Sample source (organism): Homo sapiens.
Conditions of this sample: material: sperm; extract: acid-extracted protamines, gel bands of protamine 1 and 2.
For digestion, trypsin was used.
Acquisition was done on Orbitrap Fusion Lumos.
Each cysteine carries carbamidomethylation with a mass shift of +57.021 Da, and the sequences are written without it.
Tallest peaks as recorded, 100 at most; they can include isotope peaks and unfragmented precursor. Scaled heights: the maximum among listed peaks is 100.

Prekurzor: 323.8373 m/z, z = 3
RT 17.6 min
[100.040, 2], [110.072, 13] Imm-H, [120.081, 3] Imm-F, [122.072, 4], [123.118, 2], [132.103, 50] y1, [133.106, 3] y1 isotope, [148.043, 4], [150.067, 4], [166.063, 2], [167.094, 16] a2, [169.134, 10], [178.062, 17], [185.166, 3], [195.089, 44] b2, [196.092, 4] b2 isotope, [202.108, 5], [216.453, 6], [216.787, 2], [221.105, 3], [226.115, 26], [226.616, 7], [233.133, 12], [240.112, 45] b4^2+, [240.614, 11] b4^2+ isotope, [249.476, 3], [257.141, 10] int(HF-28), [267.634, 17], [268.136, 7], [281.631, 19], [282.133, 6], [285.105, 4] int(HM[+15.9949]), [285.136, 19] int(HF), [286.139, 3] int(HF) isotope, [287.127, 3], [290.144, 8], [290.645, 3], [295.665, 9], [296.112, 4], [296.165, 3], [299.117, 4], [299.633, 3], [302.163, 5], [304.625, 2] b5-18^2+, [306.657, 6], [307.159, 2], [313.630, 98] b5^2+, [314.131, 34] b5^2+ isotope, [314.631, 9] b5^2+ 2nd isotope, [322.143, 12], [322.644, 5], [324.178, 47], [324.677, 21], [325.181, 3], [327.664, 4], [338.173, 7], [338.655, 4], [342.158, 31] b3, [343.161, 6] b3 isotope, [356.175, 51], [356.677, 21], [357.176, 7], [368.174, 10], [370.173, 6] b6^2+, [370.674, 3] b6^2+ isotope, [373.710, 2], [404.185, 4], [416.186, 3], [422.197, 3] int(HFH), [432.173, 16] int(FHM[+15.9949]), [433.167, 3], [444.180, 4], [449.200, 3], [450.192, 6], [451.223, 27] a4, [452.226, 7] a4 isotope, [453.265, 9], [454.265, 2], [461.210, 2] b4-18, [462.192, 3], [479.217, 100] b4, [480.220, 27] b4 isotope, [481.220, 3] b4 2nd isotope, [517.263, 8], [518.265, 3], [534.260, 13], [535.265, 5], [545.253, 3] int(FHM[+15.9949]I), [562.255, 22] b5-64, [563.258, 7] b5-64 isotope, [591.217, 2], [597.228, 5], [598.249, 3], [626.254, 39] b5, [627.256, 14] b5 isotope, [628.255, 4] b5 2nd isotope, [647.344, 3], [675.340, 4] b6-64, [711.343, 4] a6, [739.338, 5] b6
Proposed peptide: GHFHM[+15.9949]IVI
P(correct): 99%
Modifications: oxidation on M5
Calculated mass: 968.4902 Da
Precursor error: -0.1 ppm
Share of listed intensity explained: 59%
Bond coverage: 6 of 7
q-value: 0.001
Source protein: Semenogelin-2 (SEMG2, Q02383)
Location: 121-128
Organism: Homo sapiens
Neutral mass: 968.490 Da
Cleavage: one end was not made by the enzyme
Order not fixed by the main ion series: G1-H2